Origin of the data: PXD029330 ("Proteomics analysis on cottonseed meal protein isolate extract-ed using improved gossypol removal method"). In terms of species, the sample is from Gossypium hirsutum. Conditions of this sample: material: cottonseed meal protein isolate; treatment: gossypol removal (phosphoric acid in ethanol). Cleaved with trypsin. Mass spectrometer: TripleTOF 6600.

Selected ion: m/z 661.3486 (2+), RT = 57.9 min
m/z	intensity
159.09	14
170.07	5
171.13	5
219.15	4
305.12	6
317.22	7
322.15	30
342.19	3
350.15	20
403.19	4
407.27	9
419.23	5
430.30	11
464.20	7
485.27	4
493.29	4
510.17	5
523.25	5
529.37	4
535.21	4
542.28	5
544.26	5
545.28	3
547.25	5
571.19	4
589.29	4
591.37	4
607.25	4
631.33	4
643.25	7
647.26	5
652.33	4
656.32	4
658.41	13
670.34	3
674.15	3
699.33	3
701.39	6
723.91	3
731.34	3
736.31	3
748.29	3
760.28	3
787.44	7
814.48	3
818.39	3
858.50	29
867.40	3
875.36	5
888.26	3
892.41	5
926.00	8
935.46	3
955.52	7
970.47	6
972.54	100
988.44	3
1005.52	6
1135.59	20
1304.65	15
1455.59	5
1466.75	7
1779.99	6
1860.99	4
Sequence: WYNAEEVILGK (90%)
Mods: none | Chemical formula: C62H92N14O18 | Precursor error: +8.5 ppm | Explained intensity: 55% | Bonds covered: 7 of 10 | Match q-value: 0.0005 | Precursor neutral mass: 1320.683 Da | Residues whose order the peaks leave open: A4-E5, L9-K11
Matched peaks:
159.09 → immonium W
317.22 → y3
322.15 → a2
350.15 → b2
430.30 → y4
464.20 → b3
529.37 → y5
647.26 → b5-NH3
652.33 → p-H2O(2+)
658.41 → y6
858.50 → y8
875.36 → b7-NH3
955.52 → y9-NH3
972.54 → y9
988.44 → b8-NH3
1135.59 → y10